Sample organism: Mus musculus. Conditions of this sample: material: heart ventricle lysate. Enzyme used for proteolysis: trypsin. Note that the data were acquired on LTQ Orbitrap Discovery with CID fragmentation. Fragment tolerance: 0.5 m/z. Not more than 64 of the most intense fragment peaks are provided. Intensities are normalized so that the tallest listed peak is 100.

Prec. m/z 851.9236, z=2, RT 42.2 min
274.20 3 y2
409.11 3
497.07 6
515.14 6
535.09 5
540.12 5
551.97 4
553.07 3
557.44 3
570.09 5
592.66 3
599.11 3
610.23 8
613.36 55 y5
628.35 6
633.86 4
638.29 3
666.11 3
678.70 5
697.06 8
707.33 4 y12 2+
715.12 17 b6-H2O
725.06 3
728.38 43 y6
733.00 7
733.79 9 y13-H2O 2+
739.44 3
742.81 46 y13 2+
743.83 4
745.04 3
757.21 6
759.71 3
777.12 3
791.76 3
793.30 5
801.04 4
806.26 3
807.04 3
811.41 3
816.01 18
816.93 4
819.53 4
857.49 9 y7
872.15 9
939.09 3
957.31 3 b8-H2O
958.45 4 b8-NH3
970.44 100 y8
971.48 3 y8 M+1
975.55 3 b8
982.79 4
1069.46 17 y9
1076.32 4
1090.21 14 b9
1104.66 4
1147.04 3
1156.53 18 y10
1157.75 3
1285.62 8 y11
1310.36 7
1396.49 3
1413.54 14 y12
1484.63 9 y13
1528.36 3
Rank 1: W[Dioxidation]AQESVIEDPELVR (confidence 0.90)
Elemental formula: C74H115N19O27 | Error: +6.8 ppm | Taxon: Mus musculus | Measured neutral mass: 1701.833 Da | Order not shown by the fragments: P10-L12, V13-R14